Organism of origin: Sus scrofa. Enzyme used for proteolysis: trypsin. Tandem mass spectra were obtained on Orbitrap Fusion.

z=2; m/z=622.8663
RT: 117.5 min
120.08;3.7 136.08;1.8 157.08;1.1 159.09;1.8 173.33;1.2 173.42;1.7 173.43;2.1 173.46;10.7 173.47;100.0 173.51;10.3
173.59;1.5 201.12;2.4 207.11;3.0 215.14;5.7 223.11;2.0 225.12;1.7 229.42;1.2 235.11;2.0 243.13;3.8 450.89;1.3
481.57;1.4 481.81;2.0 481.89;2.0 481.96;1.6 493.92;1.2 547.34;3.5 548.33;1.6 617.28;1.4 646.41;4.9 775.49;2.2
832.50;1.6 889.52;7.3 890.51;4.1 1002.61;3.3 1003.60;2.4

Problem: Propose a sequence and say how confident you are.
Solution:
#1 ELLGWVSTLVK, 99%

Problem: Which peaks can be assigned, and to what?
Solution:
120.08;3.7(unknown) 136.08;1.8(unknown) 157.08;1.1(unknown) 159.09;1.8(immonium W) 173.33;1.2(unknown) 173.42;1.7(unknown) 173.43;2.1(unknown) 173.46;10.7(unknown) 173.47;100.0(unknown) 173.51;10.3(unknown)
173.59;1.5(unknown) 201.12;2.4(unknown) 207.11;3.0(unknown) 215.14;5.7(a2) 223.11;2.0(unknown) 225.12;1.7(b2-H2O) 229.42;1.2(unknown) 235.11;2.0(unknown) 243.13;3.8(b2) 450.89;1.3(unknown)
481.57;1.4(unknown) 481.81;2.0(unknown) 481.89;2.0(unknown) 481.96;1.6(unknown) 493.92;1.2(unknown) 547.34;3.5(y5) 548.33;1.6(unknown) 617.28;1.4(unknown) 646.41;4.9(y6) 775.49;2.2(unknown)
832.50;1.6(y7) 889.52;7.3(y8) 890.51;4.1(unknown) 1002.61;3.3(y9) 1003.60;2.4(unknown)